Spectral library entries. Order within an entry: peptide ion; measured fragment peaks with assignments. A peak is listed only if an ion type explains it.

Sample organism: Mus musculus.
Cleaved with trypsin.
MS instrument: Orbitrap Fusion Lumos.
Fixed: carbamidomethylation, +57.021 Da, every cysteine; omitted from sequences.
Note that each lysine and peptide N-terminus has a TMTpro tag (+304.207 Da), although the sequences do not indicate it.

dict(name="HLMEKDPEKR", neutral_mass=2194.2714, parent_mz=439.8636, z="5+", mzs=[102.055, 104.053, 110.072, 158.094, 175.120, 221.641, 278.183, 304.215, 305.215, 408.751, 414.281, 417.264, 442.275, 454.930, 503.967, 547.652, 548.335, 555.359, 562.355, 808.424, 816.493, 833.516], intensities=[40, 100, 863, 34, 192, 346, 162, 272, 300, 75, 284, 963, 999, 85, 32, 63, 78, 184, 50, 203, 69, 55], label=["imm(E)", "imm(M)", "imm(H)", "y1-NH3", "y1", "b1++", "b2++", "y2++", "cleaved tag", "y4-NH3++", "a1", "y4++", "b1", "b6+++", "y7+++", "y8+++", "int(KD)", "b2", "int(EK)", "int(MEKD)", "y4-NH3", "y4"])
Posterior probability: 99%